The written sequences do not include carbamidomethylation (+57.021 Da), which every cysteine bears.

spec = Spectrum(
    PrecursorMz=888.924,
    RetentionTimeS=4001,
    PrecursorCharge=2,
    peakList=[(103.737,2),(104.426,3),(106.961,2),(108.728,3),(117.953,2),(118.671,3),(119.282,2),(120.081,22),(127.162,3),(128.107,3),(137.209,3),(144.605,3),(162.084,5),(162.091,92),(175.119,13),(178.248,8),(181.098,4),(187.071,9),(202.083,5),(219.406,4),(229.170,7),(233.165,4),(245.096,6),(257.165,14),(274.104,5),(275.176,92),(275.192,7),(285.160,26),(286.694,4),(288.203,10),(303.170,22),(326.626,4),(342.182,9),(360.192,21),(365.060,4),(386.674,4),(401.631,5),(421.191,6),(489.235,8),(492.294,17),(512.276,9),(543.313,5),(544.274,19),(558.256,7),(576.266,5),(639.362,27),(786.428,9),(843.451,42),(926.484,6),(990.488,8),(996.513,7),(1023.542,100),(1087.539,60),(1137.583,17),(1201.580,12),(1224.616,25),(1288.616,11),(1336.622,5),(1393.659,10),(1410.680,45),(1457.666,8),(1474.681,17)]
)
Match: [Acetyl]-FIGESNPM[Oxidation]GFFGFIR (75%)
Neutral mass: 1775.833 Da
Marked peaks: 120.081 (imm F); 162.091 (a1); 175.119 (y1); 187.071 (GE internal); 202.083 (SN internal); 245.096 (PM[Oxidation] internal); 274.104 (GES internal); 275.176 (a2); 285.160 (b2-H2O); 288.203 (y2); 303.170 (b2); 342.182 (b3-H2O); 360.192 (b3); 489.235 (b4); 492.294 (y4); 512.276 (y9-CH4SO^2); 544.274 (y9^2); 558.256 (b5-H2O); 576.266 (b5); 639.362 (y5); 786.428 (y6); 843.451 (y7); 926.484 (y8-CH4SO); 990.488 (y8); 1023.542 (y9-CH4SO); 1087.539 (y9); 1137.583 (y10-CH4SO); 1201.580 (y10); 1224.616 (y11-CH4SO); 1288.616 (y11); 1410.680 (y13-CH4SO); 1474.681 (y13)

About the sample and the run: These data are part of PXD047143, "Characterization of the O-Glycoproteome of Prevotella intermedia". This one is from Prevotella intermedia ATCC 25611 = DSM 20706. Sample conditions: strain: ATCC 25611. The sample was digested using trypsin. Measurements were performed with Orbitrap Fusion Lumos as the instrument.